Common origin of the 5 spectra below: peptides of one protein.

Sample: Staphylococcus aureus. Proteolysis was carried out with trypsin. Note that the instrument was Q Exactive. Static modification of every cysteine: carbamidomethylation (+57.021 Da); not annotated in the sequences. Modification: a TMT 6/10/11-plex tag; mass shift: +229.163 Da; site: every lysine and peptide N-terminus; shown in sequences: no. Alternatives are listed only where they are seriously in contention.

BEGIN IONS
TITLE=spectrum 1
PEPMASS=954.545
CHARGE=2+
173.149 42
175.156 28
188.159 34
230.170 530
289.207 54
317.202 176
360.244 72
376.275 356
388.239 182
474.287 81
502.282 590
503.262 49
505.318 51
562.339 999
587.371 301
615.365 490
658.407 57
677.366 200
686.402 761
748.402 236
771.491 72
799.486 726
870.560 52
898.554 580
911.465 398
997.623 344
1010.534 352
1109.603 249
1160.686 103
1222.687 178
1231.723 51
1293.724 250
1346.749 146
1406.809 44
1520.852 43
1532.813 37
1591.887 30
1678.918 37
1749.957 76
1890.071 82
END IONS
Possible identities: {"SANIALVVYADGEK": "99%"}
Fragment matches:
cleaved tag	230.170
a1	289.207
b1	317.202
a2	360.244
y1	376.275
b2	388.239
a3	474.287
b3	502.282
y2	505.318
y3	562.339
a4	587.371
b4	615.365
a5	658.407
y4	677.366
b5	686.402
y5	748.402
a6	771.491
b6	799.486
a7	870.560
b7	898.554
y6	911.465
b8	997.623
y7	1010.534
y8	1109.603
b9	1160.686
y9	1222.687
b10	1231.723
y10	1293.724
b11	1346.749
y11	1406.809
y12	1520.852
b13	1532.813
y13	1591.887

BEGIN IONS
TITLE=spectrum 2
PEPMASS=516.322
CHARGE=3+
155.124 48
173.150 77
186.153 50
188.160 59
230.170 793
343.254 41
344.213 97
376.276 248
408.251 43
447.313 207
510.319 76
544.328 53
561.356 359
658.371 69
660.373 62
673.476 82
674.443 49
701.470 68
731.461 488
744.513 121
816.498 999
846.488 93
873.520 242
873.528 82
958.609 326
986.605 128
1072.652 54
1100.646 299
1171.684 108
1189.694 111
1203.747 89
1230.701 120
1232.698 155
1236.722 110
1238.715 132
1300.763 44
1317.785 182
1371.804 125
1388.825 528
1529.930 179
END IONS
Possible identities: {"NKDGINAK": "99%"}
Fragment matches:
cleaved tag	230.170
b1	344.213
y1	376.276
y2	447.313
parent-H2O^3	510.319
y3-NH3	544.328
y3	561.356
a2	673.476
y4	674.443
b2	701.470
y5	731.461
b3	816.498
y6	846.488
b4	873.520
a5	958.609
b5	986.605
a6	1072.652
b6	1100.646
b7	1171.684
y7	1203.747

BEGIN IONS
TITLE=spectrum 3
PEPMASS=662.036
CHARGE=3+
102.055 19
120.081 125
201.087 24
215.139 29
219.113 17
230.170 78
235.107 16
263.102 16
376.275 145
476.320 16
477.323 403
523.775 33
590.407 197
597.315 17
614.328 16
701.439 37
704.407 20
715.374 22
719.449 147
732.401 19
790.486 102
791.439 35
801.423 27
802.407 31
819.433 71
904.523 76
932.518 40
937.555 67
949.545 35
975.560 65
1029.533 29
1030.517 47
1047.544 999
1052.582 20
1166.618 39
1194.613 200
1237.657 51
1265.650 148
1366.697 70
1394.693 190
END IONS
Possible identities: {"RNMTSLDFAEITK": "99%"}
Fragment matches:
imm(E)	102.055
imm(F)	120.081
internal-AE	201.087
internal-IT	215.139
internal-FA	219.113
cleaved tag	230.170
internal-DF-CO	235.107
internal-DF	263.102
y1	376.275
y2	477.323
y3	590.407
b3-NH3	614.328
y4-H2O	701.439
a4	704.407
b4-NH3	715.374
y4	719.449
b4	732.401
y5	790.486
a5	791.439
b5-H2O	801.423
b5-NH3	802.407
b5	819.433
a6	904.523
b6	932.518
y6	937.555
b7-H2O	1029.533
b7-NH3	1030.517
b7	1047.544
y7	1052.582
a8	1166.618
b8	1194.613
a9	1237.657
b9	1265.650
a10	1366.697
b10	1394.693

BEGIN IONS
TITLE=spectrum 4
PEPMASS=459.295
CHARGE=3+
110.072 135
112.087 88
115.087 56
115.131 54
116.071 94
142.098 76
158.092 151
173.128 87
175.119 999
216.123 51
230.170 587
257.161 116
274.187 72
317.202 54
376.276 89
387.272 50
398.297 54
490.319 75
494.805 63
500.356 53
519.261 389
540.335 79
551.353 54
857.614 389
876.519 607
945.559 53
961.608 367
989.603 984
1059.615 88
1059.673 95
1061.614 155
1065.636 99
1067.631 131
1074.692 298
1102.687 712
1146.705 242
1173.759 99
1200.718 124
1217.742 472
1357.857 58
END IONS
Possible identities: {"SSDKLIVR": "99%"}
Fragment matches:
imm(R-NH3)	112.087
y1-NH3	158.092
y1	175.119
cleaved tag	230.170
y2-NH3	257.161
y2	274.187
b1	317.202
y3	387.272
y4	500.356
b3	519.261
y5	857.614
b4	876.519
a5	961.608
b5	989.603
y7	1059.673
a6	1074.692
b6	1102.687

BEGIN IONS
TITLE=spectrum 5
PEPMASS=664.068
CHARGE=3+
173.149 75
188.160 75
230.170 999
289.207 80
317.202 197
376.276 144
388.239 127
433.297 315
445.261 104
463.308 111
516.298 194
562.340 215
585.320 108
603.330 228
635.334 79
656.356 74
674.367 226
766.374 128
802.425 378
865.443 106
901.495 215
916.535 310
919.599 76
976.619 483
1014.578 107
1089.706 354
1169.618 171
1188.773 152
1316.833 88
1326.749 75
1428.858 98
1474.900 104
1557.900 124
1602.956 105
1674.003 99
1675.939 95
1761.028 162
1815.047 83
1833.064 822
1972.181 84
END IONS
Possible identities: {"SAGASAQVLGKEGK": "99%"}
Fragment matches:
cleaved tag	230.170
a1	289.207
b1	317.202
y1	376.276
b2	388.239
y2	433.297
b3	445.261
b4	516.298
y3	562.340
b5-H2O	585.320
b5	603.330
b6-H2O	656.356
b6	674.367
b7	802.425
b8	901.495
y4	919.599
y5	976.619
b9	1014.578
y6	1089.706
y7	1188.773
y8	1316.833
b11	1428.858
y10	1474.900
b12	1557.900
y12	1602.956
y13	1674.003

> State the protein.
Large ribosomal subunit protein uL2 (rplB, P60431).

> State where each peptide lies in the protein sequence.
RNMTSLDFAEITK (14-26), NKDGINAK (70-77), SANIALVVYADGEK (88-101), SAGASAQVLGKEGK (157-170), SSDKLIVR (265-272).

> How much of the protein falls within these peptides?
They cover 21% of the protein, 57 of its 277 residues.